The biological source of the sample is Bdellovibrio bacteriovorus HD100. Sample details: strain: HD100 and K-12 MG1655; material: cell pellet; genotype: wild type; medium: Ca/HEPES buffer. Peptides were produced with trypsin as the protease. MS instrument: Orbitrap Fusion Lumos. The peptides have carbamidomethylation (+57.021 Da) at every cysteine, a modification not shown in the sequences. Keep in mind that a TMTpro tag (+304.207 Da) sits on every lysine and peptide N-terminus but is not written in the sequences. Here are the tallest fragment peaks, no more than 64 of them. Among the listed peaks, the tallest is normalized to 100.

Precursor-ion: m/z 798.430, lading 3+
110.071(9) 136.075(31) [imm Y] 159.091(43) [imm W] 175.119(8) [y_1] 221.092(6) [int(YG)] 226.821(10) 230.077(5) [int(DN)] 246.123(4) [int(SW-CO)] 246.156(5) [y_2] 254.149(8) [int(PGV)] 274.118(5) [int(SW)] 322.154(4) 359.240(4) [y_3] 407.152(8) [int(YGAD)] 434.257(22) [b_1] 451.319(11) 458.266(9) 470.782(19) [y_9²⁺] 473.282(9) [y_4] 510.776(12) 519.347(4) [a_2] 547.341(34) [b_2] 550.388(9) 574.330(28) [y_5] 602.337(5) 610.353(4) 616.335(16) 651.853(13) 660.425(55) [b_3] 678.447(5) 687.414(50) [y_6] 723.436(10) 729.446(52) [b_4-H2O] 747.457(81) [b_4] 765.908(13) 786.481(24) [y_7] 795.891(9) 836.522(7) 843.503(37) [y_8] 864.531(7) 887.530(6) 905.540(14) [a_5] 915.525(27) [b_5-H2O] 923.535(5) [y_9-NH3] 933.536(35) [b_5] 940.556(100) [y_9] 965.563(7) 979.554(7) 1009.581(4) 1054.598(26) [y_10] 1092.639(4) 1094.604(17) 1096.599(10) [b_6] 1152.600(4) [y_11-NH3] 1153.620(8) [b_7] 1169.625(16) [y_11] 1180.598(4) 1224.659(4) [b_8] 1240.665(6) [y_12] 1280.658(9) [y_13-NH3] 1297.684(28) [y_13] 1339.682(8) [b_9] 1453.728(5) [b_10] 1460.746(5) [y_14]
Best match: EILSWYGADNPGVLTNLAR
Posterior probability: 99%
Modified residues: only the fixed ones
Chemical formula: C102[13C]7H170N26[15N]2O32
Intensity explained: 81%
Cleavages seen: 18 of 18
Protein: fructose-bisphosphate aldolase (fba, Q6MKP8)
Location: 7-25
Species: Bdellovibrio bacteriovorus
Neutral mass: 2392.268 Da
Order not fixed by the main ion series: none
Further peaks fit a co-eluting peptide: FASLIEEHALDWQVK/3 at m/z 798.78, with 451.32 is y_1, 550.39 is y_2, 610.35 is b_3, 678.45 is y_3, 723.44 is b_4, 836.52 is b_5, 864.53 is y_4, 965.56 is b_6, 979.55 is y_5, 1092.64 is y_6, 1094.60 is b_7